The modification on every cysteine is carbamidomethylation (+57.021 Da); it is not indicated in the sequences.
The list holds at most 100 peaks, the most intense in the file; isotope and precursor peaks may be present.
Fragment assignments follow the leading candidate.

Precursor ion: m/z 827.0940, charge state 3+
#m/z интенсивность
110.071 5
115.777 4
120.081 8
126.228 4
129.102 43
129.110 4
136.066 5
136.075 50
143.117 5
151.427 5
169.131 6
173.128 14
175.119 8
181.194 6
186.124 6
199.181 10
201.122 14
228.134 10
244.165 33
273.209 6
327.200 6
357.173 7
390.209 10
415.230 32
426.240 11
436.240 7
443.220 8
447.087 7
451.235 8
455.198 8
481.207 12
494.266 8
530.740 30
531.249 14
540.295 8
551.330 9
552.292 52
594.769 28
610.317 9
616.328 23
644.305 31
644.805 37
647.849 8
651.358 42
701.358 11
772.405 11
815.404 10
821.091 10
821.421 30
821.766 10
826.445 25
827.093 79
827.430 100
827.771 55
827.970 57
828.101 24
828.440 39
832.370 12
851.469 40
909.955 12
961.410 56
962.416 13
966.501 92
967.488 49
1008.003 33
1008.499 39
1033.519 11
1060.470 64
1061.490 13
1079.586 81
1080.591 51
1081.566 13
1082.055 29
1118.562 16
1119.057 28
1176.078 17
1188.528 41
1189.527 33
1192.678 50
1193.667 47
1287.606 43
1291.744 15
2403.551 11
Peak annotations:
m/z 110.071: imm H
m/z 129.102: y1-H2O+
m/z 173.128: int(SL-CO)
m/z 201.122: int(SL)
m/z 228.134: int(VQ)
m/z 244.165: y2+
m/z 327.200: int(VQV)
m/z 415.230: y4+
m/z 426.240: y8++
m/z 481.207: b8++
m/z 530.740: b9++
m/z 540.295: y10++
m/z 552.292: y5+
m/z 594.769: b10++
m/z 644.305: b11++
m/z 644.805: b11++ isotope
m/z 651.358: y6+
m/z 821.091: p-H2O+++
m/z 821.421: p-NH3+++
m/z 827.093: p+++
m/z 827.430: p+++ isotope
m/z 827.771: p+++ 2nd isotope
m/z 828.101: p+++ 3rd isotope
m/z 832.370: b7+
m/z 851.469: y8+
m/z 961.410: b8+
m/z 962.416: b8+ isotope
m/z 966.501: y9+
m/z 1060.470: b9+
m/z 1079.586: y10+
m/z 1080.591: y10+ isotope
m/z 1118.562: b20++
m/z 1119.057: b20++ isotope
m/z 1176.078: y21++
m/z 1188.528: b10+
m/z 1189.527: b10+ isotope
m/z 1192.678: y11+
m/z 1287.606: b11+
m/z 1291.744: y12+
Plausible peptides:
* KSEETQEEVQVLLDSLVHGNPK (99%)
Mods: none | Monoisotopic mass: 2478.2602 Da | Backbone bonds with an ion: 13 of 21 | From protein: Armadillo-like helical domain containing protein 1 (ARMH1, Q6PIY5) | Location: 160-181 | Taxon: Homo sapiens | Precursor neutral mass: 2478.260 Da

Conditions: This sample is of Homo sapiens origin. The method of fragmentation was HCD.